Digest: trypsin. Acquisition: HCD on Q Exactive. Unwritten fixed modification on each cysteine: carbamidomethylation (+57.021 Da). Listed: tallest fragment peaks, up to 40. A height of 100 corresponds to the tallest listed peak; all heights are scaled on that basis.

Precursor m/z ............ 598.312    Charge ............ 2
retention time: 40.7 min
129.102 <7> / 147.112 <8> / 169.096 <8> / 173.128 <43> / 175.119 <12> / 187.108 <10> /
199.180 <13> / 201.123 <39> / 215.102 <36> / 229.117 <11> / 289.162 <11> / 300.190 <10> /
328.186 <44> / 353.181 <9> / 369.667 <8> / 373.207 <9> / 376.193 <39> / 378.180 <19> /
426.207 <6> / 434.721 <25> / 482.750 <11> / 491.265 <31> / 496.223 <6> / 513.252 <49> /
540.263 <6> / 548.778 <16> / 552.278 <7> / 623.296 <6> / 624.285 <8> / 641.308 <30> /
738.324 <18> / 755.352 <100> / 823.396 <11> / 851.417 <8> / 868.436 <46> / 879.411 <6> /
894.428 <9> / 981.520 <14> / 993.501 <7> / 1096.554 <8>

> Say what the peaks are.
175.12	y1
187.11	a2
201.12	internal DL-28
215.10	b2
229.12	internal DL
289.16	y2
300.19	a3
328.19	b3
369.67	y6-17^2+
376.19	y3
378.18	y6^2+
426.21	y7-17^2+
434.72	y7^2+
482.75	y8-17^2+
491.27	y8^2+
496.22	y4-17
513.25	y4
540.26	y9-17^2+
548.78	y9^2+
623.30	y5-18
624.29	y5-17
641.31	y5
738.32	y6-17
755.35	y6
851.42	y7-17
868.44	y7
981.52	y8
1096.55	y9

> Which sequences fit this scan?
* VDLLNQHSNR (prob. 0.99)

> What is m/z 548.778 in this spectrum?
The annotation at m/z 548.778 is y9^2+, which stands for the last 9 residues (DLLNQHSNR), charge 2+.

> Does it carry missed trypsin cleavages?
Missed sites: 0.